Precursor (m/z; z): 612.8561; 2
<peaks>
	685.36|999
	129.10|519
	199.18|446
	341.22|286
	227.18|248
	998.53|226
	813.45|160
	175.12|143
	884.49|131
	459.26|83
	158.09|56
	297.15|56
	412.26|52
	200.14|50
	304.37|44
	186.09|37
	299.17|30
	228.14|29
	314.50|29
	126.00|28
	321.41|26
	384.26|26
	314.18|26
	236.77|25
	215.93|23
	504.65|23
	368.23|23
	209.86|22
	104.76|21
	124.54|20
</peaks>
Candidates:
1. LLNAKPENVAR - confident, 99%
Formula: C53H93N17O16
Calculated mass: 1223.6986 Da
Precursor error: -0.8 ppm
Explained intensity: 77%
Cleavages seen: 6 of 10
Order not fixed by the main ion series: P6-E7, N8-A10
Matched peaks: 685.36 = y6 | 199.18 = a2 | 341.22 = b3 | 227.18 = b2 | 998.53 = y9 | 813.45 = y7 | 175.12 = y1 | 884.49 = y8 | 459.26 = y4 | 158.09 = y1-NH3 | 412.26 = b4 | 200.14 = internal-AK | 186.09 = internal-NA | 299.17 = internal-LNA | 228.14 = internal-LN | 384.26 = a4

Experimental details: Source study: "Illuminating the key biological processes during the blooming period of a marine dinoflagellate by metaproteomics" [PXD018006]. The sample was taken from Prorocentrum donghaiense. Sample conditions: material: cells (field phytoplankton); setting: coastal sea, dinoflagellate bloom area; extract: tryptic peptides, high-pH reversed-phase fraction. Peptides were produced with trypsin as the protease. Mass spectrometer Q Exactive HF, fragmentation HCD.